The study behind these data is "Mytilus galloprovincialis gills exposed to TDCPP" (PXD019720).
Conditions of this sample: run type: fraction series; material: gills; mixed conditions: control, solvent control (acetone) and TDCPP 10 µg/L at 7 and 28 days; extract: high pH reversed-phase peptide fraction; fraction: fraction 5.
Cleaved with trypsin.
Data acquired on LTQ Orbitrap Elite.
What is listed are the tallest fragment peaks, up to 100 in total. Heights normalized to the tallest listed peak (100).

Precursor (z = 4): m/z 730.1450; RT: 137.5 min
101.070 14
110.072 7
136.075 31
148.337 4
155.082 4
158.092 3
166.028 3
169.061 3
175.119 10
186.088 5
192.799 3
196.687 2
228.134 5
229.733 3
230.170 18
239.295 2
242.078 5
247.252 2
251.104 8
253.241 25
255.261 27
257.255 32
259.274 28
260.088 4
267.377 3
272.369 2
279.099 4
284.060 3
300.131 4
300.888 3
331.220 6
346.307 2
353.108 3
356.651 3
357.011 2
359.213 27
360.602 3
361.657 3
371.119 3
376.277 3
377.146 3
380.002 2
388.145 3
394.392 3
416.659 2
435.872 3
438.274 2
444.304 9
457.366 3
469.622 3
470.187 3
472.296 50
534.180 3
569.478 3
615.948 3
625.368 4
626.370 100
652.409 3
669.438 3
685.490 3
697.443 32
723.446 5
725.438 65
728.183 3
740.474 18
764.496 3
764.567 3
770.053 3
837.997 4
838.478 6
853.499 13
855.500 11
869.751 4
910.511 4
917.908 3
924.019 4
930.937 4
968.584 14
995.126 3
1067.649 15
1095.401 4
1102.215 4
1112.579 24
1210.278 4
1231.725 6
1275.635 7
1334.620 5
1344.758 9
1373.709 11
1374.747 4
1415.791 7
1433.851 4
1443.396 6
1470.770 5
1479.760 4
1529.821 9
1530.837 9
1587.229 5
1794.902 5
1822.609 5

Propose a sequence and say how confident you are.
[TMT6plex]-EIPGVQGSDYINANYVLDAHK[TMT6plex]R
Chance of being right: 0.99

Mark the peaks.
| m/z | ion |
|---|---|
| 175.12 | y1 |
| 669.44 | y3 |
| 740.47 | y4 |
| 855.50 | y5 |
| 968.58 | y6 |
| 1067.65 | y7 |
| 1344.76 | y9 |
| 1415.79 | y10 |
| 359.21 | b1 |
| 472.30 | b2 |
| 626.37 | b4 |
| 725.44 | b5 |
| 853.50 | b6 |
| 910.51 | b7 |
| 1112.58 | b9 |
| 1275.64 | b10 |
| 158.09 | y1-NH3 |
| 652.41 | y3-NH3 |
| 723.45 | y4-NH3 |
| 838.48 | y5-NH3 |
| 331.22 | a1 |
| 444.30 | a2 |
| 697.44 | a5 |
| 155.08 | int(PG) |
| 186.09 | int(QG) |
| 228.13 | int(VQ) |
| 242.08 | int(GSD-H2O) |
| 251.10 | int(DY-CO) |
| 260.09 | int(GSD) |
| 279.10 | int(DY) |
| 300.13 | int(NAN) |
| 388.15 | int(QGSD) |
| 101.07 | immonium Q |
| 110.07 | immonium H |
| 136.08 | immonium Y |
| 230.17 | intact tag |

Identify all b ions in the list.
b1, b2, b4, b5, b6, b7, b9 and b10.

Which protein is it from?
protein-tyrosine-phosphatase (MGAL_10B063198, A0A8B6H169), residues 82 to 103.

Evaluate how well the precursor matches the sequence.
Error in ppm: +0.3 (calculated m/z 730.1448).